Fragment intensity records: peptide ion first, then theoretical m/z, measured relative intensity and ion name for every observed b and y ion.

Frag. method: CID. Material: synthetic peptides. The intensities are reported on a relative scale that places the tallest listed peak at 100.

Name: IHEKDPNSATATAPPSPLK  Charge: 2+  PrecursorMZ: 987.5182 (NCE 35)
357.25|6% (y3)
380.19|17% (b3)
441.26|1% (y9++)
444.28|2% (y4)
508.29|7% (b4)
527.30|1% (y11++)
541.33|4% (y5)
547.27|1% (b10++)
582.79|1% (b11++)
623.31|26% (b5)
633.31|1% (b12++)
638.39|74% (y6)
676.36|2% (y14++)
709.42|14% (y7)
717.35|1% (b14++)
720.37|1% (b6)
733.88|1% (y15++)
797.93|12% (y16++)
809.40|1% (b16++)
810.47|10% (y8)
834.41|4% (b7)
862.45|31% (y17++)
881.51|7% (y9)
914.47|10% (b18++)
921.44|5% (b8)
930.98|18% (y18++)
982.56|1% (y10)
992.48|1% (b9)
1053.59|7% (y11)
1093.53|4% (b10)
1140.63|6% (y12)
1164.56|5% (b11)
1254.67|3% (y13)
1265.61|7% (b12)
1336.65|62% (b13)
1351.72|100% (y14)
1433.70|3% (b14)
1466.75|29% (y15)
1530.75|1% (b15)
1594.84|11% (y16)
1617.79|3% (b16)
1723.89|6% (y17)
1860.95|1% (y18)

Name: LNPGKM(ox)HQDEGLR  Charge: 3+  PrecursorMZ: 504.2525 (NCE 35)
175.12|1% (y1)
228.13|7% (b2)
288.20|1% (y2)
325.19|1% (b3)
329.17|1% (b6++)
345.22|1% (y3)
359.18|1% (y6++)
382.21|1% (b4)
397.70|1% (b7++)
427.71|1% (y7++)
461.73|2% (b8++)
474.27|2% (y4)
501.23|1% (y8++)
519.25|1% (b9++)
565.27|1% (y9++)
589.29|1% (y5)
593.79|1% (y10++)
612.28|1% (b11++)
642.31|100% (y11++)
657.34|1% (b6)
668.82|1% (b12++)
699.33|1% (y12++)
717.35|1% (y6)
794.40|1% (b7)
854.41|1% (y7)
922.46|1% (b8)
1001.45|1% (y8)
1037.48|1% (b9)

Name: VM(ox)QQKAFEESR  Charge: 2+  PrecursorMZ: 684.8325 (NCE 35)
247.11|10% (b2)
262.15|46% (y2)
316.17|1% (b5++)
375.17|9% (b3)
391.19|29% (y3)
425.22|1% (b7++)
497.75|2% (y8++)
503.23|16% (b4)
520.24|25% (y4)
561.78|19% (y9++)
597.78|2% (b10++)
631.32|16% (b5)
635.30|58% (y10++)
667.30|70% (y5)
702.36|11% (b6)
738.34|100% (y6)
849.43|13% (b7)
866.44|55% (y7)
978.47|16% (b8)
994.50|34% (y8)
1107.51|38% (b9)
1122.55|43% (y9)
1194.55|4% (b10)
1269.59|1% (y10)

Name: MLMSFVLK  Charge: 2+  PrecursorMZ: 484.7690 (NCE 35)
147.11|1% (y1)
245.13|29% (b2)
260.20|1% (y2)
359.27|1% (y3)
362.71|1% (y6++)
376.17|3% (b3)
419.25|1% (y7++)
463.20|1% (b4)
506.33|2% (y4)
593.37|15% (y5)
610.27|1% (b5)
709.34|1% (b6)
724.41|100% (y6)
822.43|2% (b7)
837.49|16% (y7)

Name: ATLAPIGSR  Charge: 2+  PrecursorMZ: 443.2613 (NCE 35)
173.09|7% (b2)
175.12|1% (y1)
262.15|1% (y2)
265.16|13% (y5++)
286.18|11% (b3)
300.68|1% (y6++)
319.17|3% (y3)
357.21|64% (b4)
357.22|64% (y7++)
407.74|3% (y8++)
432.26|1% (y4)
454.27|1% (b5)
529.31|100% (y5)
567.35|2% (b6)
600.35|29% (y6)
624.37|1% (b7)
711.40|1% (b8)
713.43|27% (y7)
814.48|1% (y8)

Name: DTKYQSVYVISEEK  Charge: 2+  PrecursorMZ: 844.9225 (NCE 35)
276.16|3% (y2)
345.18|3% (b3)
405.20|2% (y3)
411.70|1% (b7++)
434.23|1% (y7++)
492.23|18% (y4)
493.23|3% (b8++)
508.24|13% (b4)
527.28|1% (y9++)
542.77|1% (b9++)
591.31|1% (y10++)
599.31|1% (b10++)
605.31|15% (y5)
636.30|8% (b5)
704.38|11% (y6)
707.35|2% (b12++)
723.33|3% (b6)
736.89|30% (y12++)
787.41|100% (y13++)
822.40|10% (b7)
867.45|34% (y7)
966.51|11% (y8)
985.46|4% (b8)
1053.55|39% (y9)
1084.53|7% (b9)
1181.60|35% (y10)
1197.61|12% (b10)
1284.65|2% (b11)
1344.67|41% (y11)
1413.69|3% (b12)
1472.76|1% (y12)
1542.73|2% (b13)

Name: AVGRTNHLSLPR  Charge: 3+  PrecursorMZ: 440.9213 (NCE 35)
171.11|3% (b2)
175.12|1% (y1)
193.13|1% (y3++)
228.13|1% (b3)
243.15|1% (b5++)
272.17|4% (y2)
293.19|4% (y5++)
300.17|1% (b6++)
361.72|6% (y6++)
368.70|64% (b7++)
384.24|3% (b4)
385.26|9% (y3)
425.24|49% (b8++)
468.75|8% (b9++)
472.29|100% (y4)
485.28|1% (b5)
525.30|2% (b10++)
547.31|1% (y9++)
573.82|1% (b11++)
575.83|62% (y10++)
585.37|29% (y5)
599.33|5% (b6)
625.36|5% (y11++)
722.43|1% (y6)
736.38|14% (b7)
936.50|1% (b9)
937.52|1% (y8)

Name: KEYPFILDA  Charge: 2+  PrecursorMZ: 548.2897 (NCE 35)
205.08|27% (y2)
258.14|3% (b2)
318.17|30% (y3)
333.17|1% (b5++)
389.71|5% (b6++)
421.21|49% (b3)
431.25|11% (y4)
446.25|25% (b7++)
503.77|100% (b8++)
518.26|4% (b4)
578.32|3% (y5)
665.33|18% (b5)
675.37|39% (y6)
778.41|87% (b6)
838.43|6% (y7)
891.50|79% (b7)
967.48|1% (y8)
1006.52|10% (b8)

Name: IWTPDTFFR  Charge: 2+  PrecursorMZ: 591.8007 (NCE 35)
175.12|1% (y1)
300.17|39% (b2)
322.19|1% (y2)
343.17|1% (y5++)
391.70|1% (y6++)
401.22|31% (b3)
442.22|9% (y7++)
469.26|1% (y3)
535.26|3% (y8++)
570.30|2% (y4)
613.30|1% (b5)
685.33|1% (y5)
714.35|1% (b6)
782.38|64% (y6)
861.41|1% (b7)
883.43|100% (y7)
1008.48|1% (b8)
1069.51|1% (y8)

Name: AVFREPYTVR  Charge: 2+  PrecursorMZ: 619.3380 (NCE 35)
175.12|4% (y1)
274.19|4% (y2)
302.17|1% (b5++)
318.18|2% (y5++)
318.18|2% (b3)
350.69|1% (b6++)
375.24|5% (y3)
382.70|1% (y6++)
432.22|1% (b7++)
460.75|5% (y7++)
474.28|21% (b4)
482.75|4% (b8++)
532.28|1% (b9++)
534.29|9% (y8++)
538.30|4% (y4)
583.82|2% (y9++)
603.32|48% (b5)
635.35|100% (y5)
700.38|2% (b6)
764.39|39% (y6)
863.44|16% (b7)
920.49|6% (y7)
964.49|20% (b8)
1063.56|36% (b9)
1067.56|1% (y8)

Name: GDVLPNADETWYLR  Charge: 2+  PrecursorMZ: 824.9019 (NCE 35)
272.12|11% (b3)
288.20|2% (y2)
385.21|12% (b4)
451.27|7% (y3)
482.26|1% (b5)
527.25|1% (y8++)
584.28|1% (y9++)
596.30|1% (b6)
632.80|83% (y10++)
637.35|5% (y4)
667.34|3% (b7)
689.34|21% (y11++)
738.39|7% (y5)
738.88|7% (y12++)
782.37|2% (b8)
796.39|4% (y13++)
867.44|3% (y6)
911.41|2% (b9)
982.46|11% (y7)
1012.46|2% (b10)
1053.50|4% (y8)
1167.54|3% (y9)
1198.54|5% (b11)
1264.60|100% (y10)
1361.60|2% (b12)
1377.68|2% (y11)
1474.68|2% (b13)
1476.75|1% (y12)